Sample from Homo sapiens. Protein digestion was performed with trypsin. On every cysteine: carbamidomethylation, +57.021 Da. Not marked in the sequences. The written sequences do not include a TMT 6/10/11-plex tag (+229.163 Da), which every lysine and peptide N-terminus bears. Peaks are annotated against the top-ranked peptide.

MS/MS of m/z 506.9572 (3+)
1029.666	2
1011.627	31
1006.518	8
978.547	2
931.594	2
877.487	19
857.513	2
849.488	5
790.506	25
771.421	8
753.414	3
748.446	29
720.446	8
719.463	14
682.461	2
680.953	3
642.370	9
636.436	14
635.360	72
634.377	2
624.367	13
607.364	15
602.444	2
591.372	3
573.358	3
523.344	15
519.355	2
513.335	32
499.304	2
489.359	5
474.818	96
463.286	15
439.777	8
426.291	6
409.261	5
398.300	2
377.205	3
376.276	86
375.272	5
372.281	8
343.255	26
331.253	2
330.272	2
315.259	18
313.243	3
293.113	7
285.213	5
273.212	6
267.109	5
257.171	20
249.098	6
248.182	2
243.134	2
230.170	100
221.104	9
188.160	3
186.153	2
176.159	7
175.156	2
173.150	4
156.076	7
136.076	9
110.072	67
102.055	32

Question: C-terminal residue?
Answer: K = lysine.

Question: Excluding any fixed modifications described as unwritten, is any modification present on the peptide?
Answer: No, nothing to report.

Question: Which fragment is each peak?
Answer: 102.055 Imm-E | 110.072 Imm-H | 136.076 Imm-Y | 230.170 whole tag | 243.134 int. EL | 249.098 int. EH-H2O | 257.171 y2++ | 267.109 int. EH | 293.113 int. YE | 315.259 a1 | 343.255 b1 | 376.276 y1 | 377.205 y4-H2O++ | 513.335 y2 | 607.364 a3 | 624.367 y3-H2O | 635.360 b3 | 720.446 a4 | 748.446 b4 | 753.414 y4-H2O | 771.421 y4 | 849.488 a5 | 877.487 b5

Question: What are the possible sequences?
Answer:
1. IYELEEHK | 99%

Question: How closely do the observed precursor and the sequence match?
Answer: theoretical_mz=506.9571; error=+0.2 ppm.

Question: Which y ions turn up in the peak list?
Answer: y1, y2 and y4.

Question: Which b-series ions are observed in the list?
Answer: b1, b3, b4 and b5.

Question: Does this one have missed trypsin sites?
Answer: No missed cleavages.